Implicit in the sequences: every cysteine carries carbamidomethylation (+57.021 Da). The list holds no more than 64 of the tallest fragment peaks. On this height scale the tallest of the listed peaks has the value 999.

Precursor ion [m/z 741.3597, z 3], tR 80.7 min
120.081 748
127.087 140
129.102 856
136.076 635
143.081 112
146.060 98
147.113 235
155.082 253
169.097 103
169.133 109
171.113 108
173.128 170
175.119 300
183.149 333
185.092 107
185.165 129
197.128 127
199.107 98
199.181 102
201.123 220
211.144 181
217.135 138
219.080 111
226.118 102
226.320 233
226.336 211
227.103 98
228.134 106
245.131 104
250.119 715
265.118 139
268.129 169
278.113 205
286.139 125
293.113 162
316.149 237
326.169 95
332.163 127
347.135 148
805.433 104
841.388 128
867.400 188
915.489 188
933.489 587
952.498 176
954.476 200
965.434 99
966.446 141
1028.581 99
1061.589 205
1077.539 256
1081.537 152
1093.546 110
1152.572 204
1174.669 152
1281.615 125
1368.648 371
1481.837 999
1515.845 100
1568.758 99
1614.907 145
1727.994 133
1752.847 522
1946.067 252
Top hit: DSGPLPSTVSEAEFEEIMKR - 90%
Monoisotopic mass: 2221.0573 Da | Precursor mass error: +0.0 ppm | Backbone bonds with an ion: 8 of 19 | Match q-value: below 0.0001 | Neutral mass: 2221.057 Da | Order taken from the database: D1-L5, P6-S7, T8-V9, F14-K19
Assigned peaks: 120.081 -> immonium F, 175.119 -> y1, 952.498 -> y7, 1081.537 -> y8, 1152.572 -> y9, 1281.615 -> y10, 1368.648 -> y11, 1568.758 -> y13, 1752.847 -> y15
Another precursor seems to contribute: NYSMIVNNLLKPISVESSSK, charge 3, m/z 741.73; its peaks: 147.113 -> y1, 278.113 -> b2, 933.489 -> y9, 1061.589 -> y10, 1174.669 -> y11, 1515.845 -> y14, 1614.907 -> y15, 1727.994 -> y16, 1946.067 -> y18

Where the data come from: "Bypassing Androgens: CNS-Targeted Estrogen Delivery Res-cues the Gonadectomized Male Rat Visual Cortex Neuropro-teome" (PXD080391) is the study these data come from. Organism: Rattus norvegicus. Conditions of this sample: strain: Brown Norway; material: visual cortex; treatment: orchiectomy. Enzyme used for proteolysis: trypsin. Acquired on Orbitrap Exploris 480.